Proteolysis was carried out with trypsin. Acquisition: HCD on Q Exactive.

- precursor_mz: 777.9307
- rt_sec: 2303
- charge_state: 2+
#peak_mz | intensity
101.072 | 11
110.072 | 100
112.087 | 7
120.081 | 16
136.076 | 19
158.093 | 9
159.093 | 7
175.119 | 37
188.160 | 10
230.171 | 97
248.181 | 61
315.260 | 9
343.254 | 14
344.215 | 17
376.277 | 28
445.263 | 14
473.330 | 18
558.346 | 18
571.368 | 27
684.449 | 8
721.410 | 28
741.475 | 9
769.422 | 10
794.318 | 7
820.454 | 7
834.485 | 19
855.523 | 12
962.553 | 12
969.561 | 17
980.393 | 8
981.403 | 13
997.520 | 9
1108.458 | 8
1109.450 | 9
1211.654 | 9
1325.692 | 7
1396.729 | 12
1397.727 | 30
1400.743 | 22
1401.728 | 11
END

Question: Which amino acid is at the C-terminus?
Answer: Arginine, written R.

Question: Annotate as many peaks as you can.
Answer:
mz,ion
175.119,y1
997.520,y8
1211.654,y10
344.215,b1
445.263,b2
558.346,b3
721.410,b4
962.553,b6
158.093,y1-NH3
769.422,precursor-NH3^2
101.072,imm(Q)
112.087,imm(R-NH3)
136.076,imm(Y)
230.171,intact tag

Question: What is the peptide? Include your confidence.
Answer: (tmt)-NTLYLQMSSLR
Estimated confidence: 0.99
Other contenders: none found